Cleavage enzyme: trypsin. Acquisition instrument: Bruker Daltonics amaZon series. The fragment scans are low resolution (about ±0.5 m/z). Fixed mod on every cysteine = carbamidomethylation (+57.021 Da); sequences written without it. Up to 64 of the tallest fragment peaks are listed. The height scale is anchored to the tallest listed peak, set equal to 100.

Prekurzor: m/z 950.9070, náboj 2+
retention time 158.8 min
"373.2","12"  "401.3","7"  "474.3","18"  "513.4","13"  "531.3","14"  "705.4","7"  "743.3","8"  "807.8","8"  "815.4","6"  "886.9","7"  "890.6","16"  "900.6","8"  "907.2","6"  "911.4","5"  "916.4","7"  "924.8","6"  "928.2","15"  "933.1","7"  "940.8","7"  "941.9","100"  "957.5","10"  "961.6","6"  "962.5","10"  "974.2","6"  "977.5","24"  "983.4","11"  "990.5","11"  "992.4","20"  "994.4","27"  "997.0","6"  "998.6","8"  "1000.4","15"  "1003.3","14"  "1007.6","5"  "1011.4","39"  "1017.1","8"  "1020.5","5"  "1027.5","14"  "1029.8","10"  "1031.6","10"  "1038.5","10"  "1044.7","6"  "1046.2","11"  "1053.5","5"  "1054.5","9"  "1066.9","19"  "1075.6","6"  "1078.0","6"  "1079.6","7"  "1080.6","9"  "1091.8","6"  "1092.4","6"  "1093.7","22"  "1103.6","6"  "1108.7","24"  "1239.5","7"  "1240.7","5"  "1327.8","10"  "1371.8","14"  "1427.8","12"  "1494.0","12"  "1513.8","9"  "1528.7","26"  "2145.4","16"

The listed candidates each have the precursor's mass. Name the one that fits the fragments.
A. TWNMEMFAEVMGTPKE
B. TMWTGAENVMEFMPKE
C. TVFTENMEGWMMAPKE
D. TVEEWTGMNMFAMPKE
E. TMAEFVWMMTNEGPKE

(A)
Count the b and y ions that match: 13 for A, 5 for B, 4 for C, 3 for D and 3 for E.

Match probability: 99%
Identified fragments: 941.9 is parent-18(2+) | 1011.4 is b8 | 994.4 is b8-17 | 1528.7 is b13 | 1108.7 is y10 | 474.3 is y4 | 890.6 is y8 | 531.3 is y5 | 513.4 is y5-18 | 373.2 is y3 | 1427.8 is b12 | 983.4 is a8 | 807.8 is y14(2+) | 743.3 is y7-18 | 900.6 is y15(2+) | 1091.8 is y10-17 | 961.6 is y9